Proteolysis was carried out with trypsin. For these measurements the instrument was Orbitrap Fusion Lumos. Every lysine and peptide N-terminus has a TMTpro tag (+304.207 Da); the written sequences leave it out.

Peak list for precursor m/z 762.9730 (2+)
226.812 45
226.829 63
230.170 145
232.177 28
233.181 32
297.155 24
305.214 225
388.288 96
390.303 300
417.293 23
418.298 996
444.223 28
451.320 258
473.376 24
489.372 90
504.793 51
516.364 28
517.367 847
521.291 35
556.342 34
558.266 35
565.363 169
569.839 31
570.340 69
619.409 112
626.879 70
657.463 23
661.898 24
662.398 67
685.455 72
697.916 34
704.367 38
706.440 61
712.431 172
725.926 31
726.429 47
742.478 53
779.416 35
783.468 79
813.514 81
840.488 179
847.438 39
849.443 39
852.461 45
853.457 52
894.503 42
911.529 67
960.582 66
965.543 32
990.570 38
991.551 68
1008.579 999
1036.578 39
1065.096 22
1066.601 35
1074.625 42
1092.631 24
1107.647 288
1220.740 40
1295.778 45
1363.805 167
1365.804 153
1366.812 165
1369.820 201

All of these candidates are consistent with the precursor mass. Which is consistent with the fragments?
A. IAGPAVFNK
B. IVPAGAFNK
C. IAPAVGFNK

Answer: B
Matched ions (b and y): 8 for A, 16 for B and 8 for C.

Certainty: 99%
Ion assignments: 297.16 -> PAGA internal | 305.21 -> tag ion | 390.30 -> a1 | 418.30 -> b1 | 444.22 -> PAGAF internal | 451.32 -> y1 | 489.37 -> a2 | 504.79 -> y7(2+) | 517.37 -> b2 | 558.27 -> PAGAFN internal | 565.36 -> y2 | 657.46 -> a4 | 685.46 -> b4 | 712.43 -> y3 | 742.48 -> b5 | 783.47 -> y4 | 813.51 -> b6 | 840.49 -> y5 | 894.50 -> y6-NH3 | 911.53 -> y6 | 960.58 -> b7 | 991.55 -> y7-NH3 | 1008.58 -> y7 | 1074.63 -> b8 | 1107.65 -> y8
Likely also present: TDKWLAAGMSPAK, charge 3, m/z 763.45; its peaks: 521.29 -> b2 | 619.41 -> y3 | 706.44 -> y4 | 965.54 -> y7 | 1036.58 -> y8